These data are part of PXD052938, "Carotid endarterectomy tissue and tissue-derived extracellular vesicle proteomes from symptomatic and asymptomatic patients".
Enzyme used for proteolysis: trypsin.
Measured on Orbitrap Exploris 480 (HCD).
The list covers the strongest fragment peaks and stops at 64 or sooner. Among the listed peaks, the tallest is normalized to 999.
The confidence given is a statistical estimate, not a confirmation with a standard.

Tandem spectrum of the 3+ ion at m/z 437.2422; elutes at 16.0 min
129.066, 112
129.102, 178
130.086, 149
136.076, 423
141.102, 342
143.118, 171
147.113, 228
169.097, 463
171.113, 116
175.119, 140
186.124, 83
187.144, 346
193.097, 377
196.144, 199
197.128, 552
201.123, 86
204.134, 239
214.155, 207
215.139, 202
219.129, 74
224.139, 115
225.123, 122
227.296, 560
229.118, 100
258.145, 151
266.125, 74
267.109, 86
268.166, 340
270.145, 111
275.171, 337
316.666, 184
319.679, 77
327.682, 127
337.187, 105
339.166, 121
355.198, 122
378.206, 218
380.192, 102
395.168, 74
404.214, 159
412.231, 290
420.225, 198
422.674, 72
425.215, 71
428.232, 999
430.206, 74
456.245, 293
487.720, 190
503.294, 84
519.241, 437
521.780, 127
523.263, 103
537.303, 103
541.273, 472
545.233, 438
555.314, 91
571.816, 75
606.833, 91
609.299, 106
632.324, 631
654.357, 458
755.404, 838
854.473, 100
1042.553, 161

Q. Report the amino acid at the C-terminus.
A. K (lysine).

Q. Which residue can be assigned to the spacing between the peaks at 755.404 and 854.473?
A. Observed difference: 99.069. Matching residue: valine (V). Residue mass: 99.068.

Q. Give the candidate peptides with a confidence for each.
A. PAVSTVTLEHQK, probability 0.99

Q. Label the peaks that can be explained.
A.
m/z 129.102: y(1)-H2O
m/z 130.086: y(1)-NH3
m/z 141.102: a(2)
m/z 147.113: y(1)
m/z 169.097: b(2)
m/z 258.145: y(2)-NH3
m/z 268.166: b(3)
m/z 275.171: y(2)
m/z 327.682: y(5)^2+
m/z 337.187: b(4)-H2O
m/z 355.198: b(4)
m/z 378.206: y(6)^2+
m/z 380.192: int LEH
m/z 395.168: int EHQ
m/z 412.231: y(3)
m/z 456.245: b(5)
m/z 521.780: y(9)^2+
m/z 523.263: y(4)-H2O
m/z 537.303: b(6)-H2O
m/z 541.273: y(4)
m/z 555.314: b(6)
m/z 606.833: y(11)^2+
m/z 654.357: y(5)
m/z 755.404: y(6)
m/z 854.473: y(7)
m/z 1042.553: y(9)

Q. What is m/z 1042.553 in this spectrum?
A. m/z 1042.553 is identified as y(9), representing the last 9 residues (STVTLEHQK), charge 1+.

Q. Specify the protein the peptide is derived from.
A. Supervillin (SVIL, O95425), residues 480 to 491.

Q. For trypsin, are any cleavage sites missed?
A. No, none.

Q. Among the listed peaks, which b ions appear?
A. b2, b3, b4, b5 and b6.